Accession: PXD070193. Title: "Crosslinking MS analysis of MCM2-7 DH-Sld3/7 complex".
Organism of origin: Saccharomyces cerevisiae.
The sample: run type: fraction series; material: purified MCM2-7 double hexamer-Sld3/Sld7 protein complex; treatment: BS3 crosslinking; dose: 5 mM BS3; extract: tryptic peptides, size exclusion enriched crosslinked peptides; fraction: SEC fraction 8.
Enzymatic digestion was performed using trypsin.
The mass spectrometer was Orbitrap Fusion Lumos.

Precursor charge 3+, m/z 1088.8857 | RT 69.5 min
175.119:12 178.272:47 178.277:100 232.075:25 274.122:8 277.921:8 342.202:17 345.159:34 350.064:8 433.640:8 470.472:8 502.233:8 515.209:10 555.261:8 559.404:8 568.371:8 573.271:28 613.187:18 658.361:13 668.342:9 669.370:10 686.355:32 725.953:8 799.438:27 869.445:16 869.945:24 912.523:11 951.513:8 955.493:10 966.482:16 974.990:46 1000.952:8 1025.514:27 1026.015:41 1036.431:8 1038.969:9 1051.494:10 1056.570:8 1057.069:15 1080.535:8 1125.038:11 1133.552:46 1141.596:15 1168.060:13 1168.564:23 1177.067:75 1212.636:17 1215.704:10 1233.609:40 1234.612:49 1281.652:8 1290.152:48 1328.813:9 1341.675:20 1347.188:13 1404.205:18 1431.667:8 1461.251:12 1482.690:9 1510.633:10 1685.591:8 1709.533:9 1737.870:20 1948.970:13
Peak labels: y5 = 669.370; y10 = 1141.596; y11 +A = 1212.636; y12 +E = 1341.675; y16 = 1737.870; y16++ = 869.445; y18 +PN = 1948.970; y18++ = 974.990; y19++ +T = 1025.514; y21++ +SE = 1133.552; y22++ +S = 1177.067; y23++ +L = 1233.609; y24++ +L = 1290.152; y26++ +DI = 1404.205; b2 +AC(cam) = 232.075; b3 +I = 345.159; b5 +LD = 573.271; b6 +I = 686.355; b7 +L = 799.438; b8 +L = 912.523; y18-NH3++ = 966.482; y21-NH3++ = 1125.038; y22-H2O++ = 1168.060; y22-NH3++ = 1168.564; b5-H2O = 555.261; b6-H2O = 668.342; a6 = 658.361; int C(cam)I = 274.122; int ILD = 342.202; int C(cam)ILD = 502.233; y16++ isotope = 869.945; y19++ isotope = 1026.015
Likeliest peptide: AC(cam)ILDILLSSETPNPDAIEASNGTIQEHKK [almost certain]
Molecular formula: C139H230N38O50S; Bond coverage: 15 of 29; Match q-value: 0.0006; From protein: DNA replication regulator SLD3 (SLD3, P53135); Protein's organism: Saccharomyces cerevisiae; Residues whose order the peaks leave open: A1-C2, S10-E11, P13-N14, P15-I18, S21-I25, Q26-K30